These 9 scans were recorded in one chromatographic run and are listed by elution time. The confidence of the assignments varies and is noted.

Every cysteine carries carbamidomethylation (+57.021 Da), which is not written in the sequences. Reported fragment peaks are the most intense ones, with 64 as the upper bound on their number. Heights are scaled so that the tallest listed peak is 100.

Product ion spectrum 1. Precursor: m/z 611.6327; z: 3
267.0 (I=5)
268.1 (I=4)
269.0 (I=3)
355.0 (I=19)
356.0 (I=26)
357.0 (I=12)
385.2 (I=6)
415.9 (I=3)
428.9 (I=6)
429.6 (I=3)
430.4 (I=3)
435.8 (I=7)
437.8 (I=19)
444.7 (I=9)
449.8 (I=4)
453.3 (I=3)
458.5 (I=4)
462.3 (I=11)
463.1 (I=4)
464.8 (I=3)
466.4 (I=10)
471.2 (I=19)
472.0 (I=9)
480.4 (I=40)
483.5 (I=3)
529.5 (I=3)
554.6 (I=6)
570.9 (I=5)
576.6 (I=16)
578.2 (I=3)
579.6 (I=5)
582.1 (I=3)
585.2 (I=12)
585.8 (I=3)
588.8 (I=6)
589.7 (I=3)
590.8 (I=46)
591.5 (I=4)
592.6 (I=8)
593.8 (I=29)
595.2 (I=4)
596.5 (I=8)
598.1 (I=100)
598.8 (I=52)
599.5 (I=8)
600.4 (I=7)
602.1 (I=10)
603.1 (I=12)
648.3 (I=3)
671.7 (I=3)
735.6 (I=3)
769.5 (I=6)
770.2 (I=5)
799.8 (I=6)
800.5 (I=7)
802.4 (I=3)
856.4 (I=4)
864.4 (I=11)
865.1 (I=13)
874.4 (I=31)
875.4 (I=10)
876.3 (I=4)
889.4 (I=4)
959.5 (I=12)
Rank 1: ARLTSEETAPERQEES (confidence 0.80); else anything else (confidence 0.20)
Ions assigned:
y7^2+	437.8
b8^2+	444.7
b9-18^2+	471.2
b9^2+	480.4
b15^3+	576.6
b11^2+	593.8
y5	648.3
b13^2+	735.6
b15^2+	864.4
y7	874.4
y7 isotope	875.4
b9	959.5

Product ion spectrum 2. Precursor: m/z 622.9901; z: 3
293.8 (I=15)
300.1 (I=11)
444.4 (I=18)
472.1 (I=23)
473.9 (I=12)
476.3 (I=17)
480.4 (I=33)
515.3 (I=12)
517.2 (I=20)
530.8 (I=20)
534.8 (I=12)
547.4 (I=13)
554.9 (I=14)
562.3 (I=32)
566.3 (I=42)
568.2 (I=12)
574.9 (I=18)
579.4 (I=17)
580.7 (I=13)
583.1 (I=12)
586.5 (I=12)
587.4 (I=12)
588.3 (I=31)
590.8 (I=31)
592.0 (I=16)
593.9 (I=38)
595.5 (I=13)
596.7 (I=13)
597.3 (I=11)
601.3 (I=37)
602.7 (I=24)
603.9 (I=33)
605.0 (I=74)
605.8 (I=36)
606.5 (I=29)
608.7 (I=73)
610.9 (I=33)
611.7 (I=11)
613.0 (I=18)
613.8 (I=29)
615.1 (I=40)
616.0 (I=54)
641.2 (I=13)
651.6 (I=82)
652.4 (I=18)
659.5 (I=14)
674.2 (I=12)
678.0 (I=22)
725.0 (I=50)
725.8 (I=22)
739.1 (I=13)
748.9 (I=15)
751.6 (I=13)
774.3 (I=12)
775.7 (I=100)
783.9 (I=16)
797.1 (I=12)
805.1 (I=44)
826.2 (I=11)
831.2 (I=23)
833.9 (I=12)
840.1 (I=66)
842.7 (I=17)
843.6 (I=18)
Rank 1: STETFAVGDKVETRGNR (confidence 0.95)
Theoretical neutral mass: 1865.9232 Da
Matched intensity: 27%
Ions assigned:
b3-18	300.1
y8^2+	480.4
b5 or y10^2+	566.3
y11^2+	616.0
y12^2+	651.6
y13^2+	725.0
y14^2+	775.7
y15^2+	840.1

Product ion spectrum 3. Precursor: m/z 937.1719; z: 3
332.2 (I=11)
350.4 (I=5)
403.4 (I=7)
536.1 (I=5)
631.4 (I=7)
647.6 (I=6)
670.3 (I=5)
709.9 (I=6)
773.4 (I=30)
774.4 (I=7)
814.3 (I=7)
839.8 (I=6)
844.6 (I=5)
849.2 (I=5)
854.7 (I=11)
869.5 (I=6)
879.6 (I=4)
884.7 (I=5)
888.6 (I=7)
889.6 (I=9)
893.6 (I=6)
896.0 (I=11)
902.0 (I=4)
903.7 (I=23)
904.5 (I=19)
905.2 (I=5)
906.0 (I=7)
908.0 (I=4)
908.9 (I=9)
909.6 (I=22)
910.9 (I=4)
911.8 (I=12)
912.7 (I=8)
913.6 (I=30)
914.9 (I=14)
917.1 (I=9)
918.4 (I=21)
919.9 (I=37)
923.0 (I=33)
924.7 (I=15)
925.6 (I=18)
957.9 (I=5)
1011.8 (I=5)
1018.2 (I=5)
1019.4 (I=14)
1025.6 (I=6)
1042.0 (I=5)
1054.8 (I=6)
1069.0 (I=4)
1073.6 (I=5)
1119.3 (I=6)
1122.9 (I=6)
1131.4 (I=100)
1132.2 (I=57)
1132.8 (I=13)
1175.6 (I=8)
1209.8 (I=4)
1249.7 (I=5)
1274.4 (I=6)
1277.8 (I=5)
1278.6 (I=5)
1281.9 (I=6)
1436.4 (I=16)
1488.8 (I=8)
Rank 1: TFTAKPETVKRDWYVVDAAGQTLGR (confidence 0.90)
Theoretical neutral mass: 2808.4559 Da
Matched intensity: 36%
Ions assigned:
b3-18	332.2
b3	350.4
y6	631.4
y8	773.4
y8 isotope	774.4
y23^3+	854.7
y9	888.6
y24^3+ or b15-17^2+	903.7
y16-18^2+	908.9
b15^2+	911.8
y16^2+	918.4
y18^2+	1018.2
b17^2+	1019.4
b18^2+	1054.8
y20^2+	1131.4
y12	1249.7

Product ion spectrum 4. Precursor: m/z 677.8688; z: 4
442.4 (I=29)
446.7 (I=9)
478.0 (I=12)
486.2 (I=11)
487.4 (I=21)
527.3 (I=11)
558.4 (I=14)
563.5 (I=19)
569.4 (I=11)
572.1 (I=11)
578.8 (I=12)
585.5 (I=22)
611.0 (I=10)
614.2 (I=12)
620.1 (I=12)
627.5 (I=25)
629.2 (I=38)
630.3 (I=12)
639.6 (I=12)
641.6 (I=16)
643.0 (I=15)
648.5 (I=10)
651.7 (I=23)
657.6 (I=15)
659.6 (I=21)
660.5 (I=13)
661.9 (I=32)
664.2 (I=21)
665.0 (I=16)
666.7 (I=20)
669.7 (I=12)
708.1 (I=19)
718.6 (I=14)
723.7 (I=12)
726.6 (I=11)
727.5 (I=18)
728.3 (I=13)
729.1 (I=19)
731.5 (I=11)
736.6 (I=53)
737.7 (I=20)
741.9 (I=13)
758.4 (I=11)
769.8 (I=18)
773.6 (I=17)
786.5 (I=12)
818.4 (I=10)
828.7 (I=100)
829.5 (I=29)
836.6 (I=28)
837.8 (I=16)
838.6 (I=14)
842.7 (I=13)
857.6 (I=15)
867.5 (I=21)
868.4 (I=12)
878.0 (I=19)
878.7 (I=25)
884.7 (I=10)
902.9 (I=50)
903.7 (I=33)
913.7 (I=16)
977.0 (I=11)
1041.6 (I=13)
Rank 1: KAM(+15.99)FQNM(+15.99)AVSLFEHELIKTTLPK (confidence 0.85); else anything else (confidence 0.15)
Theoretical neutral mass: 2707.4077 Da
Matched intensity: 22%
Ions assigned:
b7^2+	442.4
b11^2+	627.5
b6	736.6
b6 isotope	737.7
y14^2+	828.7
y15^2+	878.0
y8 or y16^2+	913.7

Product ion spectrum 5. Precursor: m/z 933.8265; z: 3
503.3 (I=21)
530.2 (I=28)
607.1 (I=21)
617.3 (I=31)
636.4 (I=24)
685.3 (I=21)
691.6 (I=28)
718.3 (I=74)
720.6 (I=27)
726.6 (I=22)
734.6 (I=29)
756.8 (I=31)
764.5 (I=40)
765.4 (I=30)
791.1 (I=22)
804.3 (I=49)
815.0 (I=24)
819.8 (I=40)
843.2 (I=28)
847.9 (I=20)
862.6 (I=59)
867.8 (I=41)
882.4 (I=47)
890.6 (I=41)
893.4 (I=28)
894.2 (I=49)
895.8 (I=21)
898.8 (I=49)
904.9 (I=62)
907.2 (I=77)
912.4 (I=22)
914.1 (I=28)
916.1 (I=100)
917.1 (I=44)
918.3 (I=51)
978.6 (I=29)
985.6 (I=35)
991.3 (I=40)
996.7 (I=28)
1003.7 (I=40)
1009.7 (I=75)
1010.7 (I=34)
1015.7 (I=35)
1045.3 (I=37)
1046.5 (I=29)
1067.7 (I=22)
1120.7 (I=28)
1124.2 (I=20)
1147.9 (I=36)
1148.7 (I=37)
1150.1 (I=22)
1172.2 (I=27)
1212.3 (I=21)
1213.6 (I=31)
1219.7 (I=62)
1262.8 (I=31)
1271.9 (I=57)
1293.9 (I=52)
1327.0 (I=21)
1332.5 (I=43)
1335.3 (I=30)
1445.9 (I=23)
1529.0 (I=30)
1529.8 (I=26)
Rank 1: TIYEGFAPHRVPVIVECLTDNVNR (confidence 0.99)
Theoretical neutral mass: 2798.4174 Da
Matched intensity: 27%
Ions assigned:
y5	617.3
b11^2+	636.4
b12^2+	685.3
y6	718.3
b13^2+	734.6
b14^2+	791.1
y22^3+	862.6
b16^2+	904.9
y8	991.3
y17^2+	1009.7
y18^2+	1045.3
y9	1120.7
b20^2+	1150.1
y10	1219.7
y11	1332.5

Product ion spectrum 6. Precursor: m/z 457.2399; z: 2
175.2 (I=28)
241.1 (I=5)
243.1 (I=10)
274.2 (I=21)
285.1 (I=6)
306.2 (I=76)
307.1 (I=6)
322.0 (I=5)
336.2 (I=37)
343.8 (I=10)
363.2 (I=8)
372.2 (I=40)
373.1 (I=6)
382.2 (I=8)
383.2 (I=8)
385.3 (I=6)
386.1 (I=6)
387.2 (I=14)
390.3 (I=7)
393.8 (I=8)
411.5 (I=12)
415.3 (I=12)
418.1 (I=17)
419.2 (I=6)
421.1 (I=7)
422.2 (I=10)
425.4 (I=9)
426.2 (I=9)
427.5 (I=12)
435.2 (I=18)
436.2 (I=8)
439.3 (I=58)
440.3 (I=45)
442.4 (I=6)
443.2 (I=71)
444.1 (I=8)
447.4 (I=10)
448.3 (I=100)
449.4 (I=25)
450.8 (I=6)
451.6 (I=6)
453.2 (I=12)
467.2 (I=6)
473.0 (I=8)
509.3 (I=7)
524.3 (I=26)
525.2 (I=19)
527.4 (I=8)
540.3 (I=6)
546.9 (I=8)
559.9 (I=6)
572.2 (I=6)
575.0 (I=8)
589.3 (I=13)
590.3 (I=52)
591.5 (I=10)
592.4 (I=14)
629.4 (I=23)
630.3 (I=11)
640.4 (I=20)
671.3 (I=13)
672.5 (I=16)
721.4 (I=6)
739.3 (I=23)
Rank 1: ELFAFMR (confidence 0.75); else anything else (confidence 0.25)
Ions assigned:
y1	175.2
b2	243.1
y2	306.2
y5^2+	336.2
b3-18	372.2
b3-18 isotope	373.1
b3	390.3
y3-18	435.2
b4-18	443.2
b4-18 isotope	444.1
precursor-18^2+	448.3
y3	453.2
y4	524.3
b5-18	590.3
b5-18 isotope	591.5
y5	671.3
b6-18	721.4
b6	739.3

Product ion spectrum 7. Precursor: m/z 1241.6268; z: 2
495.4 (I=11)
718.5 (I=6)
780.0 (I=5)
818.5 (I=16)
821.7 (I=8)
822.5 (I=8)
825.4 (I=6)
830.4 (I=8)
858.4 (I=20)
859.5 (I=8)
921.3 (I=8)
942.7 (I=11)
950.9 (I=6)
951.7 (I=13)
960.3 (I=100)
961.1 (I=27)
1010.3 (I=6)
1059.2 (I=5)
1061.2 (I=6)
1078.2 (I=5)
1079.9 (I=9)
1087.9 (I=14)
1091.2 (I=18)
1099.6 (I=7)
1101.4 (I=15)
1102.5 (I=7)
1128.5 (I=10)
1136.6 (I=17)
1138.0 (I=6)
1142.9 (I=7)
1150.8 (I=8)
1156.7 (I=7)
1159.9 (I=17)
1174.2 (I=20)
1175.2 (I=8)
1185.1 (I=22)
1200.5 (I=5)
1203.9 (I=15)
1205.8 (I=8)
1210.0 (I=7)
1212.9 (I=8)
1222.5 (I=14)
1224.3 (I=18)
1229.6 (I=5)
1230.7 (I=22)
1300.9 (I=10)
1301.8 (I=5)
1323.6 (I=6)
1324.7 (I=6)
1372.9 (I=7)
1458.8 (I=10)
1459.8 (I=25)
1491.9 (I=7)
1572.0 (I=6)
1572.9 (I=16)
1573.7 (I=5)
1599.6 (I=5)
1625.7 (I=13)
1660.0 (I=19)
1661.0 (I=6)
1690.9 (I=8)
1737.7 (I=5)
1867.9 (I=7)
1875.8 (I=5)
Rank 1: ATEFDPYSLSAAKQDLEQEALR (confidence 0.99)
Theoretical neutral mass: 2481.2023 Da
Matched intensity: 28%
Ions assigned:
y7	858.4
y7 isotope	859.5
y17^2+	960.3
y19^2+	1091.2
y9	1101.4
y9 isotope	1102.5
y10	1229.6
y11	1300.9
y11 isotope	1301.8
y13	1458.8
y14	1572.0
b16	1737.7

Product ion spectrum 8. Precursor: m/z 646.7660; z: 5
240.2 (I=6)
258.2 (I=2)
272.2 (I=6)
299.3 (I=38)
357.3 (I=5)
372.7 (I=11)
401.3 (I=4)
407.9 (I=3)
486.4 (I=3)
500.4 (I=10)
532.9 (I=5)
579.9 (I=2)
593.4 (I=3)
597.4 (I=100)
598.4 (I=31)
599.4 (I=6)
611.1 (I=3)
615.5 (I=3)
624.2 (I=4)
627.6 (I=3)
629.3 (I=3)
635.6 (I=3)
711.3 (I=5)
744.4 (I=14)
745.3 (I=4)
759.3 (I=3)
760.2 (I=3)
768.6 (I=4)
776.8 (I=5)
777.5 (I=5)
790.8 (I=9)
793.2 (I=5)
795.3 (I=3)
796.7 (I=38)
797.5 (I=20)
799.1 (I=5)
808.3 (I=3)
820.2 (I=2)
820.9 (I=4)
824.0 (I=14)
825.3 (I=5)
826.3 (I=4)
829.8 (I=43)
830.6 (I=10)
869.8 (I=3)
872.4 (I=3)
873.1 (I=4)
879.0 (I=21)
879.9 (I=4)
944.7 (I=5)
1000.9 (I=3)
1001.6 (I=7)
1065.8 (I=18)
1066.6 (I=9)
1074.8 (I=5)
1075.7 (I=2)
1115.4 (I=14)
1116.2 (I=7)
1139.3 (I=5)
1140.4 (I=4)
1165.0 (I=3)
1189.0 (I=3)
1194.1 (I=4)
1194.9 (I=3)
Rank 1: GTVVEIDALAAAIKDKHLNGAAIDVFPVEPR (confidence 0.90)
Theoretical neutral mass: 3228.7507 Da
Matched intensity: 57%
Ions assigned:
b3-18	240.2
b3	258.2
y2	272.2
y5^2+	299.3
b4	357.3
y6^2+	372.7
y3	401.3
b5	486.4
y4	500.4
y5	597.4
y5 isotope	598.4
y6	744.4
y6 isotope	745.3
b24^3+	796.7
b25^3+	829.8
b26^3+	879.0

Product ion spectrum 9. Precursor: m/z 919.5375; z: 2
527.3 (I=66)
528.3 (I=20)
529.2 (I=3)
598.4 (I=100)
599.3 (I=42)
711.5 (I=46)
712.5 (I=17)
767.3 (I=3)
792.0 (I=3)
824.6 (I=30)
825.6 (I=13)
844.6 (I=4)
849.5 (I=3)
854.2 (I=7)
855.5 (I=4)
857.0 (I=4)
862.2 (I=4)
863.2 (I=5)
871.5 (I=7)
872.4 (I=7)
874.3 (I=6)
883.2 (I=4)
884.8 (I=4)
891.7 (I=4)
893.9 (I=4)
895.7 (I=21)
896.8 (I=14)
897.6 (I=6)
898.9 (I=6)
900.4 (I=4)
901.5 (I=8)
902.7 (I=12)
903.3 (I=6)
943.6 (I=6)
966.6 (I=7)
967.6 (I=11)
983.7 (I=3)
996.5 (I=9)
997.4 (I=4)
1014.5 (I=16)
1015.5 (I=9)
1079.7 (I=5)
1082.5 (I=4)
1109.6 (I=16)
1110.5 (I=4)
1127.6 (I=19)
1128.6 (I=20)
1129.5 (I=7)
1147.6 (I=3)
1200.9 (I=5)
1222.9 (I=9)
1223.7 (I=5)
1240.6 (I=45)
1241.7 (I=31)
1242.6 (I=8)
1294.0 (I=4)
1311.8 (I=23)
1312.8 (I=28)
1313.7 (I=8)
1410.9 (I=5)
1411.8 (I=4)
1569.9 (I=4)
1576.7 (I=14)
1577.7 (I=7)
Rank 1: SAVGLSDELAALIAPLAAR (confidence 0.90)
Theoretical neutral mass: 1837.0309 Da
Matched intensity: 70%
Ions assigned:
y5	527.3
y5 isotope	528.3
y6	598.4
y6 isotope	599.3
y7	711.5
y7 isotope	712.5
y8	824.6
y8 isotope	825.6
b9	872.4
y9	895.7
y9 isotope	896.8
b10	943.6
y10	966.6
b11-18	996.5
b11-18 isotope	997.4
b11	1014.5
b11 isotope	1015.5
y11	1079.7
b12-18	1109.6
b12-18 isotope	1110.5
b12	1127.6
b13	1240.6
b13 isotope	1241.7
b14	1311.8
y14	1410.9
y14 isotope	1411.8

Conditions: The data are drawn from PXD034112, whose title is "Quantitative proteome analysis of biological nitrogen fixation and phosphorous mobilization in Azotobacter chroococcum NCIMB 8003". Conditions of this sample: organism: Azotobacter chroococcum; strain: NCIMB 8003; material: cells. Proteins were digested with trypsin. Instrument = Orbitrap Fusion; fragmentation = CID. Fragment tolerance: 0.5 m/z.